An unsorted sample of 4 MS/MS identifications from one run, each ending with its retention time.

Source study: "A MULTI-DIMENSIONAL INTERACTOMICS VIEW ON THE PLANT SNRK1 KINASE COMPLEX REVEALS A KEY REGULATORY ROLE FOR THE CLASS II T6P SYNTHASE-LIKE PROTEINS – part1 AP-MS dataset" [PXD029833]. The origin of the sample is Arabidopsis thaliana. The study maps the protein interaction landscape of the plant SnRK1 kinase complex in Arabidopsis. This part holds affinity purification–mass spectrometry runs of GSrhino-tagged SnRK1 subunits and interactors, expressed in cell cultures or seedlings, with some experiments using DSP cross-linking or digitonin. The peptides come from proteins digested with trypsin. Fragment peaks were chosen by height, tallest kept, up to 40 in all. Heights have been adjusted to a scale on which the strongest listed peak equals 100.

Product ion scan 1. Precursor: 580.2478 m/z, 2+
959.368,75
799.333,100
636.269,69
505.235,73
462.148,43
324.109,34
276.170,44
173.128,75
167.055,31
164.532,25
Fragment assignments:
276.170,y2
505.235,y5
636.269,y6
799.333,y7
959.368,y8
173.128,a2
Best hit: SLC(cam)YMGGDTR - very strong
RT (min): 26.9

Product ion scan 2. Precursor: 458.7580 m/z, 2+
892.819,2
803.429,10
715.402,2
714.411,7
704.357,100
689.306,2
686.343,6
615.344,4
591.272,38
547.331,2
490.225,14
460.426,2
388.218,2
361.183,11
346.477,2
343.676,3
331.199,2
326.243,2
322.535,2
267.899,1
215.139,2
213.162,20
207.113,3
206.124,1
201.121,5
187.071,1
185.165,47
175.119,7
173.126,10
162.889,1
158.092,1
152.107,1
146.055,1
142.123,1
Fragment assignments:
175.119,y1
361.183,y3
490.225,y4
591.272,y5
704.357,y6
803.429,y7
213.162,b2
326.243,b3
158.092,y1-NH3
686.343,y6-H2O
343.676,y6-H2O^2+
185.165,a2
187.071,internal-EG
215.139,internal-LT
Best hit: LVLTEGER - very strong
RT (min): 25.5

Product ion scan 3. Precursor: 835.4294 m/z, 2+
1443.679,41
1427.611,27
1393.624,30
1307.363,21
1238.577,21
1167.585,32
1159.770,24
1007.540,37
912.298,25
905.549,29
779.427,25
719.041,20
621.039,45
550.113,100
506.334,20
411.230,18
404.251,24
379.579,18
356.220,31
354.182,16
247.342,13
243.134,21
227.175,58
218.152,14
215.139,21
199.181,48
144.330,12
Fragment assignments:
218.152,y2
404.251,y4
779.427,y7
1007.540,y9
1167.585,y10
1443.679,y12
227.175,b2
356.220,b3
199.181,a2
Best hit: LLEFC(cam)DLFDISVAK - very strong
RT (min): 52.0

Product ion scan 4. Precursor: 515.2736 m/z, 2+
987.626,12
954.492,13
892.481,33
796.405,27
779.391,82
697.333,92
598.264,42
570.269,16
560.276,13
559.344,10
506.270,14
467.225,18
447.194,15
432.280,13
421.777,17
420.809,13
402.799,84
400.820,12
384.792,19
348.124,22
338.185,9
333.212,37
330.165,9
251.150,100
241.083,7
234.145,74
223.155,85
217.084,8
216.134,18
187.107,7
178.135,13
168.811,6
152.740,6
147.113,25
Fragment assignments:
147.113,y1
234.145,y2
333.212,y3
432.280,y4
779.391,y7
892.481,y8
251.150,b2
338.185,b3
467.225,b4
598.264,b5
697.333,b6
796.405,b7
216.134,y2-H2O
223.155,a2
570.269,a5
506.270,precursor-H2O^2+
187.107,internal-VS
217.084,internal-SE
330.165,internal-LSE
348.124,internal-SEM
447.194,internal-SEMV
Best hit: HLSEMVVSK - very strong
RT (min): 22.9